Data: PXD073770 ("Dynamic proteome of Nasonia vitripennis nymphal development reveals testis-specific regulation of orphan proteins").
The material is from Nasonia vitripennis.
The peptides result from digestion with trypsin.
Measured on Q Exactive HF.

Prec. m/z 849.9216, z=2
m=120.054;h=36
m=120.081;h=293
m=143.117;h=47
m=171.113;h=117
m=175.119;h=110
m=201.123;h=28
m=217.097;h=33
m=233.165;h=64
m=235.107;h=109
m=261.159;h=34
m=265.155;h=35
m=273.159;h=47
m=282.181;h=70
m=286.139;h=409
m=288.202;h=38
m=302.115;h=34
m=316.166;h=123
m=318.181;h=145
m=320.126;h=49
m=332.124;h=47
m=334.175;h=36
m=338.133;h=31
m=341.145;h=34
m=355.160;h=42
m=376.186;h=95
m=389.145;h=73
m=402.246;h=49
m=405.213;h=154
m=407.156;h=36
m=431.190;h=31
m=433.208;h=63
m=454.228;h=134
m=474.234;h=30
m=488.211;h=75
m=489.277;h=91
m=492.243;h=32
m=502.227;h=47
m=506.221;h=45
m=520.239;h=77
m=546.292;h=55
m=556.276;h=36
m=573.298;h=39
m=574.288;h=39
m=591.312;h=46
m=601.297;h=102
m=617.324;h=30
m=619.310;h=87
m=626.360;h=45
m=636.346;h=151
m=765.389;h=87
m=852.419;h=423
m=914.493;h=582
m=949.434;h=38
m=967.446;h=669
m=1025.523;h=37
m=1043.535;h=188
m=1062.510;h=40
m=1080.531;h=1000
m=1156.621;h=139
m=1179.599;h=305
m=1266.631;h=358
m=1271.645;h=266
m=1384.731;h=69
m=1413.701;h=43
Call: LGDFSVIDSEFSNIR, probability 99%
PTMs: none; Monoisotopic mass: 1697.8261 Da; Mass error: +1.5 ppm; Explained intensity: 66%; Cleavages seen: 13 of 14; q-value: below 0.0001; Source protein: SHSP domain-containing protein (100118750, A0A7M7LVB7); Neutral mass: 1697.829 Da
Fragment assignments: imm(F) 120.08, a2 143.12, b2 171.11, y1 175.12, internal-FS-H2O 217.10, internal-FS 235.11, b3 286.14, y2 288.20, internal-FSV-H2O 316.17, internal-GDF 320.13, internal-FSV 334.18, y3 402.25, a4 405.21, internal-GDFS 407.16, b4 433.21, y4 489.28, a5 492.24, b5-H2O 502.23, b5 520.24, a6 591.31, b6-H2O 601.30, b6 619.31, y5 636.35, y6 765.39, y7 852.42, y8-H2O 949.43, y8 967.45, y9-H2O 1062.51, y9 1080.53, y10 1179.60, y11 1266.63, y12 1413.70